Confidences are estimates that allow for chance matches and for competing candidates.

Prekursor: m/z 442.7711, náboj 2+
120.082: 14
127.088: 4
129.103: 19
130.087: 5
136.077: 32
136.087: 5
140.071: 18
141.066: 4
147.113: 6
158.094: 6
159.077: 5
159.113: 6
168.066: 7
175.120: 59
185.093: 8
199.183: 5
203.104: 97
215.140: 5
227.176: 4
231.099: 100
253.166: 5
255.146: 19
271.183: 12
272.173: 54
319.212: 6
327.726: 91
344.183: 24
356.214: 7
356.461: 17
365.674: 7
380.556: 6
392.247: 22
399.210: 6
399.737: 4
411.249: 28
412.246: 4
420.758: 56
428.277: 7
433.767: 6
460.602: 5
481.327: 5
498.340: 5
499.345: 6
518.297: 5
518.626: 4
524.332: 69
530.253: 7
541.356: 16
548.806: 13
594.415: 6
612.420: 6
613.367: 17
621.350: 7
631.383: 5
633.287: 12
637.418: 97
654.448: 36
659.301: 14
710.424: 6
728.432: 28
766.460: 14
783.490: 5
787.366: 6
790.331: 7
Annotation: [(158.094, "y1-NH3"), (175.120, "y1"), (199.183, "internal LL-CO"), (203.104, "a2"), (227.176, "internal LL"), (231.099, "b2"), (255.146, "y2-NH3"), (271.183, "y4++"), (272.173, "y2"), (319.212, "y5-NH3++"), (327.726, "y5++"), (344.183, "b3"), (392.247, "y6++"), (411.249, "y3-NH3"), (428.277, "y3"), (433.767, "parent-H2O++"), (524.332, "y4-NH3"), (541.356, "y4"), (613.367, "b5"), (637.418, "y5-NH3"), (654.448, "y5"), (710.424, "b6"), (766.460, "y6-NH3"), (783.490, "y6")]
Leading candidate: TELLRPR
Probability: 99%
PTMs: none
Backbone bonds with an ion: 6 of 6

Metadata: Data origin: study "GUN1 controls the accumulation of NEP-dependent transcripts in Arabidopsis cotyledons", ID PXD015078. The sample under study is from Arabidopsis thaliana. Sample conditions: strain: Col-0; genotype: wild type; material: seedlings (cotyledons); treatment: none (no lincomycin); time: 6 days after sowing; extract: soluble protein fraction. Enzymatic digestion was performed using trypsin. The mass spectrometer used for acquisition was Q Exactive.